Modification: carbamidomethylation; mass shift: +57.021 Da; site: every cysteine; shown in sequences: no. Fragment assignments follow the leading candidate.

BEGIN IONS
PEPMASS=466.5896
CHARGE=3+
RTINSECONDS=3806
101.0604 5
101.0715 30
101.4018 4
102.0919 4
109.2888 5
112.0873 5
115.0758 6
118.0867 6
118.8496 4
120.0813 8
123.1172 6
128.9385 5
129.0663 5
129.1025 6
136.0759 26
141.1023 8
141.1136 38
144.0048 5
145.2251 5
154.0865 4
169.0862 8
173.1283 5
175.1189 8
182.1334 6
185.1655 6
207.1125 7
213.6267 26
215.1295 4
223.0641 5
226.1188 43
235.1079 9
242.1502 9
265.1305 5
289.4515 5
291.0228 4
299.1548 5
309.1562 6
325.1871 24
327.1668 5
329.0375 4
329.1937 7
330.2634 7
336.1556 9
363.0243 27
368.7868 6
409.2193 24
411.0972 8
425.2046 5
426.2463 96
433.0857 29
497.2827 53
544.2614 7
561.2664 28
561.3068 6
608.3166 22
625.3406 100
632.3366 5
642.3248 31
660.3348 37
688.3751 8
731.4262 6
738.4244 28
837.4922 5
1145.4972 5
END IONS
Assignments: 625.3406: y(6), 426.2463: y(4), 497.2827: y(5), 226.1188: internal PQ, 660.3348: b(6), 642.3248: b(6)-H2O, 101.0715: imm Q, 738.4244: y(7), 561.2664: b(5), 136.0759: imm Y, 213.6267: y(4)²⁺, 409.2193: y(4)-NH3, 325.1871: internal PQV, 608.3166: y(6)-NH3, 242.1502: internal IQ, 336.1556: b(3), 235.1079: b(2), 175.1189: y(1), 207.1125: a(2), 329.1937: y(3), 309.1562: internal TPQ-H2O, 327.1668: internal TPQ, 632.3366: a(6), 837.4922: y(8), 112.0873: imm R-NH3
Peptide: YATPQVIQAPGPR
P(correct): 0.99
Chemical formula: C63H100N18O18 | Calculated monoisotopic mass: 1396.7463 Da | Protein match: Activated CDC42 kinase 1 (TNK2, Q07912) | Taxon: Homo sapiens | Order not shown by the fragments: Y1-A2, P4-Q5, G11-P12

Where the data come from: Taxonomy: Homo sapiens. The enzyme used for digestion was trypsin. Acquired with HCD fragmentation.